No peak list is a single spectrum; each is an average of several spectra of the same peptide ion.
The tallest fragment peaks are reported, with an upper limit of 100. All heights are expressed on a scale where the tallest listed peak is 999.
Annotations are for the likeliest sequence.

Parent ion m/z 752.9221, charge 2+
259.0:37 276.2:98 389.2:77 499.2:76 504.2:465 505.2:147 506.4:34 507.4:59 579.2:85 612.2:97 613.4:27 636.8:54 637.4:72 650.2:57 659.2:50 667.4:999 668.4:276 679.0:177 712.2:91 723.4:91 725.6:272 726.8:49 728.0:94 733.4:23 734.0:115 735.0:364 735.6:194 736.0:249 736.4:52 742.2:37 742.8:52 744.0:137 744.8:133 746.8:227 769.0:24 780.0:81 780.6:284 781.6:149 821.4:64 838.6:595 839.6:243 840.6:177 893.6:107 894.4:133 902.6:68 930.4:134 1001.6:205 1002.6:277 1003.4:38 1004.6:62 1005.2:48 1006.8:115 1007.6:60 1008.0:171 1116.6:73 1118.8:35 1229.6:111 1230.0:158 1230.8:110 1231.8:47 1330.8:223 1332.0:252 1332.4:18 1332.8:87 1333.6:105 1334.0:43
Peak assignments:
276.2: y2
389.2: y3
667.4: y5
780.6: y6
893.6: y7
1006.8: y8
499.2: b5
612.2: b6
725.6: b7
838.6: b8
1001.6: b9
1116.6: b10
1230.0: b11
1330.8: b12
504.2: y4 or y8^2
744.0: parent-18^2
668.4: y5 isotope
781.6: y6 isotope
839.6: b8 isotope
1230.8: b11 isotope
Suggested sequence: DAQALLLLYDITR
Posterior probability: 0.99
Alternative assignments: none close
Molecular formula: C68H113N17O21
Calculated monoisotopic mass: 1503.8297 Da
Explained intensity: 51%
Order not fixed by the main ion series: D1-L5

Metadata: Species: Danio rerio. Fragmentation was carried out by CID. Low-resolution MS/MS; allow 0.5 m/z on fragment masses.